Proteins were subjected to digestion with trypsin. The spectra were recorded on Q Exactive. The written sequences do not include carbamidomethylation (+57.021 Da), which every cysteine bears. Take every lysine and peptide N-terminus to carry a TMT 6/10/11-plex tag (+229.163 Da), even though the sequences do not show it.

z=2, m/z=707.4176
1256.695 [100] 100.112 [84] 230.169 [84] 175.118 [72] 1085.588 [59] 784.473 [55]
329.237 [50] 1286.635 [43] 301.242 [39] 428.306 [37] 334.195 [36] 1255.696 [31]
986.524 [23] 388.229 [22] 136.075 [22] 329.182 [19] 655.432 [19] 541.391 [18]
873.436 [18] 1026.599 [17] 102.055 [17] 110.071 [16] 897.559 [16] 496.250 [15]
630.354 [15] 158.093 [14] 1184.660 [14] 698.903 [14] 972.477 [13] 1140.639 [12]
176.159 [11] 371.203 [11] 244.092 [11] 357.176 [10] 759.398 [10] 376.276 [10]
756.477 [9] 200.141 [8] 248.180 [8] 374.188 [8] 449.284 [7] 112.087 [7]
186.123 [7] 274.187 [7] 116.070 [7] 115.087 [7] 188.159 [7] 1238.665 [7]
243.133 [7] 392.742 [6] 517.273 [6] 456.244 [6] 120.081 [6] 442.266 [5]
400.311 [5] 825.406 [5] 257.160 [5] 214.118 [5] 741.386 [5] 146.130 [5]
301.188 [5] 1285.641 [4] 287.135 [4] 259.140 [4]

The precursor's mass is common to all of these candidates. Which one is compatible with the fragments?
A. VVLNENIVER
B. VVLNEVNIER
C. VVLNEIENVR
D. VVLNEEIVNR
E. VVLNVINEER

The answer is VVLNEIENVR, option C. The b and y ions that match come to 11 for A, 11 for B, 17 for C, 13 for D and 9 for E.

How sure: 99%
Fragment annotation:
175.12 → y1
274.19 → y2
388.23 → y3
517.27 → y4
630.35 → y5
759.40 → y6
873.44 → y7
986.52 → y8
1085.59 → y9
329.24 → b1
428.31 → b2
541.39 → b3
655.43 → b4
784.47 → b5
897.56 → b6
1026.60 → b7
1140.64 → b8
158.09 → y1-17
257.16 → y2-17
371.20 → y3-17
741.39 → y6-18
301.24 → a1
400.31 → a2
756.48 → a5
698.90 → p-17(2+)
186.12 → int NV-28
214.12 → int NV
243.13 → int EI
244.09 → int NE
357.18 → int LNE
456.24 → int VLNE
102.06 → immonium E
112.09 → immonium R-17
230.17 → tag ion